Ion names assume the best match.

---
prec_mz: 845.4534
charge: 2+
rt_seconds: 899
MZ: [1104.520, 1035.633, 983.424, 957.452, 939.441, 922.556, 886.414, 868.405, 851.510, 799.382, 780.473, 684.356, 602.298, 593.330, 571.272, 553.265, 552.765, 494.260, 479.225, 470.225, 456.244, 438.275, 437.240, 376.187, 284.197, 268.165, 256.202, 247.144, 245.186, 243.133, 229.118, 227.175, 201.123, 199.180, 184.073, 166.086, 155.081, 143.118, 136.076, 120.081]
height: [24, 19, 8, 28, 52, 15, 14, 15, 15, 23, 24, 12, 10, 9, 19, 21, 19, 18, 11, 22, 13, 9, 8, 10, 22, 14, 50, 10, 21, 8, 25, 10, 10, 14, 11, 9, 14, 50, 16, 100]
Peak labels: 245.186 = y2 | 284.197 = b2 | 456.244 = b4 | 571.272 = b5 | 684.356 = b6 | 799.382 = b7 | 886.414 = b8 | 957.452 = b9 | 1104.520 = b10 | 227.175 = y2-H2O | 553.265 = b5-H2O | 868.405 = b8-H2O | 939.441 = b9-H2O | 143.118 = a1 | 256.202 = a2 | 201.123 = internal-DL-CO | 229.118 = internal-DL | 243.133 = internal-EL | 247.144 = internal-FV | 376.187 = internal-FVE | 120.081 = Imm-F
Call: (cam)-IIGDDLDSAFVELIL (50%); else IIGD(cam)DLDSAFVELIL (5%)
The doubt is over which residue is modified.
Neutral mass: 1688.892 Da

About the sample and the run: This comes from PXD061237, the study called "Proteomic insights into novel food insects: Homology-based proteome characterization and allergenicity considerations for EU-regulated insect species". Recorded for this sample: material: dried whole insect powder. The digestion used trypsin. Spectra were acquired on Q Exactive HF.